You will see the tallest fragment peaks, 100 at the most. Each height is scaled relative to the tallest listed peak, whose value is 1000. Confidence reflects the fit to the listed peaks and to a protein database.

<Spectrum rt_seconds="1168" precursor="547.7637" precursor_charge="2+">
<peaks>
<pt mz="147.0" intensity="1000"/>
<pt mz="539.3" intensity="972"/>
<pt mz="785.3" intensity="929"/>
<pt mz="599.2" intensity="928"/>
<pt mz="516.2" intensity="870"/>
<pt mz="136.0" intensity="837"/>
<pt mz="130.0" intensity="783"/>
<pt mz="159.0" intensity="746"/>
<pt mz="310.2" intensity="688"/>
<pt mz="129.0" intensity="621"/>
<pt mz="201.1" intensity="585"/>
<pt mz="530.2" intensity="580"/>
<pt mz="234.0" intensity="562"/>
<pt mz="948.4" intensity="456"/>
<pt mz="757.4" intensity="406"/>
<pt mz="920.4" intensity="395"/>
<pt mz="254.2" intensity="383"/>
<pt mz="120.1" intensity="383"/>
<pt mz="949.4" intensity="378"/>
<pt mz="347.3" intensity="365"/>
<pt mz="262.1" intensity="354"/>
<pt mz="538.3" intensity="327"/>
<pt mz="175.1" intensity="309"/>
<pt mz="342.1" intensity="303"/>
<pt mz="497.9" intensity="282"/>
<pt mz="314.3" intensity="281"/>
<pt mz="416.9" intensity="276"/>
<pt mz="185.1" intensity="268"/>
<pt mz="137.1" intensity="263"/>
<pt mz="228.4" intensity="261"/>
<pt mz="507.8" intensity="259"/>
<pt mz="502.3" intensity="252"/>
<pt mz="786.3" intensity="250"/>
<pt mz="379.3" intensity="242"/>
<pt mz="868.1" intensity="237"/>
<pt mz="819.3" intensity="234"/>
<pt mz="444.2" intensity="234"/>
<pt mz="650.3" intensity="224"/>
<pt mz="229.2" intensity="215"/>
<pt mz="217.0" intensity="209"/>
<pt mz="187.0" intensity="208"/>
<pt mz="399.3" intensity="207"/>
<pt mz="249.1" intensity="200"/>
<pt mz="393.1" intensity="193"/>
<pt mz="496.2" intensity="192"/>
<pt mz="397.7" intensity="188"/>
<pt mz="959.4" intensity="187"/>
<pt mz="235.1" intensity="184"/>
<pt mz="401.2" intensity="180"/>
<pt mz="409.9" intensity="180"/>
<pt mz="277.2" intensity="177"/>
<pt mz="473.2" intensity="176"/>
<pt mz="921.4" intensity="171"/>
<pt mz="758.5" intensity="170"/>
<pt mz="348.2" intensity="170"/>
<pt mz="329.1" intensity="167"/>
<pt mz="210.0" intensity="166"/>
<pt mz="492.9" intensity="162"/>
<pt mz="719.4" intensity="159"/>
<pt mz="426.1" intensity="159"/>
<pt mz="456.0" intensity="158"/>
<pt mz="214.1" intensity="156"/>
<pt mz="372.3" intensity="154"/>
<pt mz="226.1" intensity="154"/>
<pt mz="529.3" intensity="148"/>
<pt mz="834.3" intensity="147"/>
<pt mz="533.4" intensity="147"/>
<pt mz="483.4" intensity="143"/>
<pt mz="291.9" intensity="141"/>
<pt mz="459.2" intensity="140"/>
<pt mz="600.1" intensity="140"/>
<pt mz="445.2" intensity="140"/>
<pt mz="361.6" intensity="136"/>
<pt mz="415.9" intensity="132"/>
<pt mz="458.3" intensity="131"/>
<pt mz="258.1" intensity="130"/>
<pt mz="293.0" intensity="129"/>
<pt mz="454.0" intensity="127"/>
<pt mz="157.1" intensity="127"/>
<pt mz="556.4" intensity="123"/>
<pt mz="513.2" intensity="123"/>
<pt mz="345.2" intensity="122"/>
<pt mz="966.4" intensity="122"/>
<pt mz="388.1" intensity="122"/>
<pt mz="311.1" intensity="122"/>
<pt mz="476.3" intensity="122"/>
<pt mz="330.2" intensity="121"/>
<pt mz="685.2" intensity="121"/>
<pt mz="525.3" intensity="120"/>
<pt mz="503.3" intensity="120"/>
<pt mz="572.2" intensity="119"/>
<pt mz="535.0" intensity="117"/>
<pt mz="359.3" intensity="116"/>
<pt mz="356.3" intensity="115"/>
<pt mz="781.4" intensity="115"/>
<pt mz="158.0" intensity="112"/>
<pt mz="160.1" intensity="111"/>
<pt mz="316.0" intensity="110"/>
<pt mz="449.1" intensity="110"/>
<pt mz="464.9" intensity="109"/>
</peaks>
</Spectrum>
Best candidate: RGQPC(+57.02)WYK
Match confidence: 0.99
Other contenders: none close
Modified residues: carbamidomethylation on C5; Chemical formula: C49H71N15O12S; Error: +0.1 ppm; Explained intensity: 28%; Bond coverage: 5 of 7; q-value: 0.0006; From protein: Farnesyl pyrophosphate synthase (ERG20, P08524); Position in protein: 110-117; Protein's organism: Saccharomyces cerevisiae
Peak labels:
y1	147.0
b6	785.3
b5	599.2
immonium Y	136.0
immonium W	159.0
y2	310.2
a1 or y1-18	129.0
b7	948.4
b3	342.1
a3	314.3
b6 13C	786.3
y3	496.2
b2	214.1
b5 13C	600.1

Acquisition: This sample is of Saccharomyces cerevisiae origin. The protein sample was treated with trypsin for digestion. Fragmentation: HCD; instrument: Orbitrap Fusion. Low-resolution MS/MS; allow 0.5 m/z on fragment masses.